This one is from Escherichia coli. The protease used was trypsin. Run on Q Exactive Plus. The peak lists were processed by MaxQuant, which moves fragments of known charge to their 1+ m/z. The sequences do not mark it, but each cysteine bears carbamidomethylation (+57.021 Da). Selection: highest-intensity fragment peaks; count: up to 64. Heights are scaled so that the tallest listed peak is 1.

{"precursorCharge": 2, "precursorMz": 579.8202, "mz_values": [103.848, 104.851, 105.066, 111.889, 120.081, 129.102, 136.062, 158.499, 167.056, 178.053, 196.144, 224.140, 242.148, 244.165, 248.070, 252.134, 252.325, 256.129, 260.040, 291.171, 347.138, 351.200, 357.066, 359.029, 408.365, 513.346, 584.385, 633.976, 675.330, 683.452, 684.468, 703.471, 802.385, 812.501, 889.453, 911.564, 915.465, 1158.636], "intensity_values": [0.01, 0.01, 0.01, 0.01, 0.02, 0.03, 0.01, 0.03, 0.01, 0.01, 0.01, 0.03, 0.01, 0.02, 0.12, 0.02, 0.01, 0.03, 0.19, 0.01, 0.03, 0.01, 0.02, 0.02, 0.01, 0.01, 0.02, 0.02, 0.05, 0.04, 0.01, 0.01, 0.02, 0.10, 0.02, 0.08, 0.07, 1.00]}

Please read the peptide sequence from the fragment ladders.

The precursor ion at m/z 579.8202 carries charge 2+, so its neutral mass is 1157.626 Da.

y-ion series, C-terminus onward, starting at 19.018 (water plus a proton):
y2 244.165: +225.147 = a gap consistent with K + P
y4 513.346: +269.181 = a gap consistent with L/I + R
y5 584.385: +71.039 = A
y6 683.452: +99.067 = V
y7 812.501: +129.049 = E
y8 911.564: +99.063 = V
Remaining mass between the last y ion and MH+: 247.07 = a gap consistent with C(+57.02) + S

The b-ion series, read from the N-terminus, with a start of 1.007 (one proton):
b2 248.070: +247.063 = a gap consistent with C(+57.02) + S
b3 347.138: +99.068 = V
b(n) 802.385: +455.247 = an unread stretch
b(n) 915.465: +113.080 = L/I
Taking water and the last b ion from MH+ leaves 225.16 = a gap consistent with K + P

Between the cleavages of b 802.385 and y 513.346, by the precursor mass: 156.09 = R

Partial sequence: [247.063]VEVARL[225.147]. Mass does not tell L from I, so L stands for either.

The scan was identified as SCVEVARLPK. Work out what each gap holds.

- SC(cam): calculated 247.063, observed 247.063
- PK: calculated 225.148, observed 225.147
Its calculated mass is 1157.623 Da, and the precursor gives 1157.626.

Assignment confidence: 99%
Ion assignments:
m/z 244.165: y(2)
m/z 513.346: y(4)
m/z 584.385: y(5)
m/z 683.452: y(6)
m/z 812.501: y(7)
m/z 911.564: y(8)
m/z 248.070: b(2)
m/z 347.138: b(3)
m/z 802.385: b(7)
m/z 915.465: b(8)
m/z 129.102: y(1)-H2O